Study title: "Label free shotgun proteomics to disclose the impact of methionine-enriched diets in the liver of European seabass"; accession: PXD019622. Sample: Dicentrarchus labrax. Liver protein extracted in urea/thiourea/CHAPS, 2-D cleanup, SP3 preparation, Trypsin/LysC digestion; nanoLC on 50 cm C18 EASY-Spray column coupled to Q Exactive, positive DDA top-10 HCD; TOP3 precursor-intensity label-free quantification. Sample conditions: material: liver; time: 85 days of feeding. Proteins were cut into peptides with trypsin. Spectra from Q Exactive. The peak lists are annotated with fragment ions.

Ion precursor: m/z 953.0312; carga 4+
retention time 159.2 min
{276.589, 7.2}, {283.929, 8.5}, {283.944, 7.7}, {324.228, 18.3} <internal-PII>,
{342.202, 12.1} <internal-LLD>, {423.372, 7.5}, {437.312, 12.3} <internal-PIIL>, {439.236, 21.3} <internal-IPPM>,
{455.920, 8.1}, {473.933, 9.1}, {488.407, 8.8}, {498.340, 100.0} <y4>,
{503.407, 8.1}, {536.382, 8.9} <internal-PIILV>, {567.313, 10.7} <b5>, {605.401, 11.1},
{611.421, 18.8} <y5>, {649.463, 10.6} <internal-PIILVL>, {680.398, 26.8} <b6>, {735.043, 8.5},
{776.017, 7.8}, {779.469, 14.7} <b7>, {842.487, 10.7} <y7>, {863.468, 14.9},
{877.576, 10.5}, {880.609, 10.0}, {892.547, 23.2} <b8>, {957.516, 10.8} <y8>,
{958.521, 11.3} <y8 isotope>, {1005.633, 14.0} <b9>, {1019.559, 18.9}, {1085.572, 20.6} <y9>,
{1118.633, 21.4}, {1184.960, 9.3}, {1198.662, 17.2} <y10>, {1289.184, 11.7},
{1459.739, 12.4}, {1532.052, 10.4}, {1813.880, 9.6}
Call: DQPIILVLLDIPPMLPVLDGVVMELQDC(cam)ALPLLR - 90%
Molecular formula: C174H294N40O48S3
Calculated mass: 3808.0956 Da
Matched intensity: 62%
Cleavages seen: 11 of 33
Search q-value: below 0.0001
Source protein: Malate dehydrogenase (LOC127355049, A0A8C4GJ15)
Protein positions: 33-66